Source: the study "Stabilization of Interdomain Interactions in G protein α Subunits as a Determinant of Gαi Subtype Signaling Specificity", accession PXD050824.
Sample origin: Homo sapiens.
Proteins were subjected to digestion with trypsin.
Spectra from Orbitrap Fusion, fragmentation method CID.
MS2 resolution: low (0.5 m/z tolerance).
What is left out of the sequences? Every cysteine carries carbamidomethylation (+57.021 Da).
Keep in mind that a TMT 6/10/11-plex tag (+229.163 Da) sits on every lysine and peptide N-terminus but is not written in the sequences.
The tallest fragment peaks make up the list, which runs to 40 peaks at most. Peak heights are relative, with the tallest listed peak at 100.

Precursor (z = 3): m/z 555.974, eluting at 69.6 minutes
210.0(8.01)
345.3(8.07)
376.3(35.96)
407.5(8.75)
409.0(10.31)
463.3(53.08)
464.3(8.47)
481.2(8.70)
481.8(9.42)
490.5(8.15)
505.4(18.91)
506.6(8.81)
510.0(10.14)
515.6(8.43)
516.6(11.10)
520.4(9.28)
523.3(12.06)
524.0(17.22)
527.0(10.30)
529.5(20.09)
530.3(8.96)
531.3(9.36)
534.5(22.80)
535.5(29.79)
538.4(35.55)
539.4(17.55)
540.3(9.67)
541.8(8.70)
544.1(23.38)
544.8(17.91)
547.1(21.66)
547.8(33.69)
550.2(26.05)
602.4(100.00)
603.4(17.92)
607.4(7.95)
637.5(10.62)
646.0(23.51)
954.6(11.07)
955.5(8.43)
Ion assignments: b(10)^2 at 602.4, y(2) at 463.3, y(1) at 376.3, p-18^3 at 550.2, b(11)^2 at 646.0, y(3) at 534.5, b(8)^2 at 510.0, b(3) at 531.3, b(7)^2 at 481.2, y(2) iso1 at 464.3
Potential peptides: {"TTVDSVEGNASK": "90%"}
Mods: only the fixed ones
Intensity explained: 41%
From protein: Girdin (CCDC88A, Q3V6T2)
Position in protein: 481-492
Stretches of unproven order: T1-V3, D4-E7